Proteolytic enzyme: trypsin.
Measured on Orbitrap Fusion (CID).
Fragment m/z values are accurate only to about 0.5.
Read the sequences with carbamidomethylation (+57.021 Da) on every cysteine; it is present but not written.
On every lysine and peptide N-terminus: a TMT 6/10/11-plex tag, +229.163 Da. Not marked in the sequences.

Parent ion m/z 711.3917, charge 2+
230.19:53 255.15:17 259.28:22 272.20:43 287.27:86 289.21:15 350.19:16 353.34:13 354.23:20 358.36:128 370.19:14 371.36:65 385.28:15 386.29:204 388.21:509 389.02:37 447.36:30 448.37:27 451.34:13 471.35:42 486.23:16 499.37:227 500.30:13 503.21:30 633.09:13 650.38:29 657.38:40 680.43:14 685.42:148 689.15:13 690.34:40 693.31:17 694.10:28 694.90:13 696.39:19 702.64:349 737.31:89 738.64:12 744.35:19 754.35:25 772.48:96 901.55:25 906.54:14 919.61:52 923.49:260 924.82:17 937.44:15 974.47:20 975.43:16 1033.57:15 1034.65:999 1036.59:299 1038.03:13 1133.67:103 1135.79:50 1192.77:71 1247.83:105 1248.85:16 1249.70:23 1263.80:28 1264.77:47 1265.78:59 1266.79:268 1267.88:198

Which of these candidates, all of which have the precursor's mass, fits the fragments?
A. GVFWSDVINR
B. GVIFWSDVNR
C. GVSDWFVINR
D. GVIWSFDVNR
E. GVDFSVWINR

The answer is D, GVIWSFDVNR. Counting the matched b and y ions gives 7 for A, 14 for B, 7 for C, 17 for D and 8 for E.

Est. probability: 99%
Peak labels: 1034.65 [b7]; 388.21 [y3]; 702.64 [precursor-H2O++]; 1036.59 [y8]; 923.49 [y7]; 499.37 [b3]; 386.29 [b2]; 685.42 [b4]; 358.36 [a2]; 1247.83 [b9]; 1133.67 [b8]; 772.48 [b5]; 737.31 [y6]; 287.27 [b1]; 371.36 [y3-NH3]; 919.61 [b6]; 272.20 [y2-NH3]; 471.35 [a3]; 657.38 [a4]; 389.02 [y3 M+1]; 503.21 [y4]; 650.38 [y5]; 754.35 [b5-H2O]; 901.55 [b6-H2O]; 259.28 [a1]; 1248.85 [b9 M+1]; 289.21 [y2]; 500.30 [b3 M+1]